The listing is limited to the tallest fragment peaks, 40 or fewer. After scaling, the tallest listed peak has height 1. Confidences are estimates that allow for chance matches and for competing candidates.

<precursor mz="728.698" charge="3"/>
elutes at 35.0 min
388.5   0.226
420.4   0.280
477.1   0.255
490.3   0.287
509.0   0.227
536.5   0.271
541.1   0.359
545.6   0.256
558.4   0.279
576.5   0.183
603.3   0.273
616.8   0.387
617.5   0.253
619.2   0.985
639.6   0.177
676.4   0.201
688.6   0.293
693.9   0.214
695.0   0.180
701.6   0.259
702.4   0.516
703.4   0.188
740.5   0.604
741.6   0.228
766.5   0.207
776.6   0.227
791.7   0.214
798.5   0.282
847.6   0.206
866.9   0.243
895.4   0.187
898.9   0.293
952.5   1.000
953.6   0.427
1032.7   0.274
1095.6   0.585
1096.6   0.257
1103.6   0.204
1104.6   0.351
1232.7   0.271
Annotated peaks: 490.3 [y4] | 603.3 [y5 +L] | 740.5 [y6 +H] | 952.5 [y8 +PD] | 477.1 [y8^2] | 545.6 [y9^2 +H] | 693.9 [y12^2 +PAE] | 619.2 [y16^3] | 798.5 [b7] | 895.4 [b8 +P] | 1095.6 [b10 +AE] | 1232.7 [b11 +H] | 616.8 [b11^2] | 791.7 [b14^2 +PDH] | 898.9 [b16^2 +LT] | 536.5 [y9-H2O^2] | 741.6 [y6+i] | 953.6 [y8+i] | 1096.6 [b10+i]
Plausible peptides: {"(fo)-SVDSRPQPAEHPDHLTITR": "20%", "S(fo)VDSRPQPAEHPDHLTITR": "10%", "SVDS(fo)RPQPAEHPDHLTITR": "10%"}

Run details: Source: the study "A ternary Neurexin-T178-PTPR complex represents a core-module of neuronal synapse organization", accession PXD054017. Species listed for the study: Mus musculus and Rattus norvegicus. Sample conditions: material: brain membrane fraction; treatment: affinity purification with anti-GBRG2; method: Orbitrap Elite, CID top10. The protein sample was treated with trypsin for digestion. Fragment tolerance: 0.5 m/z.